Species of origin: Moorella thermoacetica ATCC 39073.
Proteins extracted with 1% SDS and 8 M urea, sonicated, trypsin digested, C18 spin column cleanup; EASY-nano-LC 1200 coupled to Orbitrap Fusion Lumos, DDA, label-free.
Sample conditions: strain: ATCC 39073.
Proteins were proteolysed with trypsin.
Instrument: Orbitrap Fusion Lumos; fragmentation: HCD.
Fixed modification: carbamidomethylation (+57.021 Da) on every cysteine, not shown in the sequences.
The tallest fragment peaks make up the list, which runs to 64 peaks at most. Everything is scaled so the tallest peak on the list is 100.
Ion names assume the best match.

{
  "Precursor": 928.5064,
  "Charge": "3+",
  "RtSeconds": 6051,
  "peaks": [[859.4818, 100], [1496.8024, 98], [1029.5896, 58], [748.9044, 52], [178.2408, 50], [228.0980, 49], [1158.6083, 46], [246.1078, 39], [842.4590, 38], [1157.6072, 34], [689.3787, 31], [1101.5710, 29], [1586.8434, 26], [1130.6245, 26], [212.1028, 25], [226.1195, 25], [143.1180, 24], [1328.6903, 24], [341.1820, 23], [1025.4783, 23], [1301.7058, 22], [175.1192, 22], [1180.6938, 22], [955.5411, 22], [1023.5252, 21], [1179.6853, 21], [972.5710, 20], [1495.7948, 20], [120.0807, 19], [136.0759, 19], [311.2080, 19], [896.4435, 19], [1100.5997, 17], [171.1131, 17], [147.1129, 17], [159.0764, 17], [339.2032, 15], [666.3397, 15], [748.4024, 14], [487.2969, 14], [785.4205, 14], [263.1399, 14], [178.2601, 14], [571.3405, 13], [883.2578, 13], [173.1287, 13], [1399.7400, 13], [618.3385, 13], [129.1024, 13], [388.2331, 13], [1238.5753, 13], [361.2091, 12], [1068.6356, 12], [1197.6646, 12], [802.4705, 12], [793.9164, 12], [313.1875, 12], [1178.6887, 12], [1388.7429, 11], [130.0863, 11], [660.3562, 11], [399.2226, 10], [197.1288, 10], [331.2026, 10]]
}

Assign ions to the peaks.
859.4818	y9
1029.5896	y11
228.0980	TSG-18 internal
246.1078	TSG internal
842.4590	b8
689.3787	y7
1586.8434	y17
1130.6245	y12
143.1180	a2
1301.7058	y14
175.1192	y1
1180.6938	b11-18 13C
955.5411	b9
1179.6853	b11-18
972.5710	y10
171.1131	b2
487.2969	y5
785.4205	y8-17
618.3385	y6
388.2331	y4
1068.6356	b10
1197.6646	b11
802.4705	y8
793.9164	y17^2
313.1875	VAAA internal
1388.7429	y15
399.2226	b4

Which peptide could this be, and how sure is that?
{"GLLDKDTVIIEPTSGNTGIGLAMVAAAR": "confident"}